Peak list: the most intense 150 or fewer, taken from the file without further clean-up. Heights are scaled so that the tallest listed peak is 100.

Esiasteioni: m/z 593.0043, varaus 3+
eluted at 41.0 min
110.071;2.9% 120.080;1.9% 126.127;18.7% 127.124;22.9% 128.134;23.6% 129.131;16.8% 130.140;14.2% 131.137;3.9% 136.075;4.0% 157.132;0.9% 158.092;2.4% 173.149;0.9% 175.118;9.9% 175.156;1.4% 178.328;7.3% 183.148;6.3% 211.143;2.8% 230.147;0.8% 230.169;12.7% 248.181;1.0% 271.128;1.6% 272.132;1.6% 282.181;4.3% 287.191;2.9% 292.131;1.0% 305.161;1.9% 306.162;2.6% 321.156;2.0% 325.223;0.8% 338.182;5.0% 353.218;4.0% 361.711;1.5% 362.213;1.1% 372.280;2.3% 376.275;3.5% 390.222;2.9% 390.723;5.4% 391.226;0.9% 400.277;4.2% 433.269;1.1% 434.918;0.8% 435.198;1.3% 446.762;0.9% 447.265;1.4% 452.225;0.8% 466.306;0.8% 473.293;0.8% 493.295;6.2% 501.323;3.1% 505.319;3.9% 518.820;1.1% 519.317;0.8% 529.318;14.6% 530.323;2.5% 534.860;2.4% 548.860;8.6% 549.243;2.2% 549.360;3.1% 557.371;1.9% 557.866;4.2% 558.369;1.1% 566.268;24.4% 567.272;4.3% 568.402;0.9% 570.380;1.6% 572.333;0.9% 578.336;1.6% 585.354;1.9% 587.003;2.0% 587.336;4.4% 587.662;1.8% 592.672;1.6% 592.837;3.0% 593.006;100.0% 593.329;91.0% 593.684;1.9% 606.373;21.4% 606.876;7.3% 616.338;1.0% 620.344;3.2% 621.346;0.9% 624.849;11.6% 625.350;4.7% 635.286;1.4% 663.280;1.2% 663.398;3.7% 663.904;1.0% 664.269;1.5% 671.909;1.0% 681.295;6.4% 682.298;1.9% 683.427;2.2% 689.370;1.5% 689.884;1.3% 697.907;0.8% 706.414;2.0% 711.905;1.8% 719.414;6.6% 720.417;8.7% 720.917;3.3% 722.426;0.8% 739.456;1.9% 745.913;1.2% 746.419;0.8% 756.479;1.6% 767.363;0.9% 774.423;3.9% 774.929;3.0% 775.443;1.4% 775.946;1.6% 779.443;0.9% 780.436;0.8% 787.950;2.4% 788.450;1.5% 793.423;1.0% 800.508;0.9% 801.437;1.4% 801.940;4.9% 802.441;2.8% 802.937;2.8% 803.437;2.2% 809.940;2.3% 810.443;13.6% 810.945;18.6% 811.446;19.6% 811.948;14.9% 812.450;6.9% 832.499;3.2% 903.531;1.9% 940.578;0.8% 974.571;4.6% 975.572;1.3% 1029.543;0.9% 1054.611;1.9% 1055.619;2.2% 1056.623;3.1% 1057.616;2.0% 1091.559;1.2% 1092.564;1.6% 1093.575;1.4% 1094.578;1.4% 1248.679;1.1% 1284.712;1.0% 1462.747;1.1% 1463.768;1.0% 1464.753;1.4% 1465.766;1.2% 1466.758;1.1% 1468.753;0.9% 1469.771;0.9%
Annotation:
  175.12 y1+
  338.18 y2+
  452.23 y3+
  566.27 y4+
  681.30 y5+
  1248.68 y8+
  624.85 y8++
  689.37 y9++
  745.91 y10++
  287.19 b1+
  400.28 b2+
  529.32 b3+
  739.46 b5+
  548.86 b6++
  606.37 b7++
  663.40 b8++
  720.42 b9++
  158.09 y1-NH3+
  321.16 y2-NH3+
  435.20 y3-NH3+
  549.24 y4-NH3+
  664.27 y5-NH3+
  616.34 y8-NH3++
  711.91 b9-NH3++
  372.28 a2+
  501.32 a3+
  587.00 prec-H2O+++
  587.34 prec-NH3+++
  593.01 prec+++
  183.15 int(PL-CO)
  211.14 int(PL)
  473.29 int(K(tmt)N(deam))
  568.40 int(PLK(tmt))
  683.43 int(PLK(tmt)N(deam))
  136.08 Y immonium
  230.17 whole tag
  126.13 reporter ion
  127.12 reporter ion
  128.13 reporter ion
  129.13 reporter ion
  130.14 reporter ion
  131.14 reporter ion
  530.32 b3+ isotope
  549.36 b6++ isotope
  567.27 y4+ isotope
  606.88 b7++ isotope
  625.35 y8++ isotope
  663.90 b8++ isotope
  682.30 y5+ isotope
  720.92 b9++ isotope
  746.42 y10++ isotope
Assignment: (tmt)-GLEPLK(tmt)N(deam)NNYR (prob. 99%)
Error: -1.4 ppm | Source protein: Glutamate--cysteine ligase catalytic subunit (GCLC, P48506) | Location: 313-323 | Protein's organism: Homo sapiens | Observed mass: 1775.991 Da

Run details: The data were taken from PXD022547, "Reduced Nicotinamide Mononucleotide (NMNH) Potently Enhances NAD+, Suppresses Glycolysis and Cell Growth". Taxon: Homo sapiens. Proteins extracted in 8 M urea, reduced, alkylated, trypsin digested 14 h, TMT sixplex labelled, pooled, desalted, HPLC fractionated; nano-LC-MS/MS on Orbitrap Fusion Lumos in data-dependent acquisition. Enzyme: trypsin. For these measurements the instrument was Orbitrap Fusion Lumos and fragmentation was done by HCD.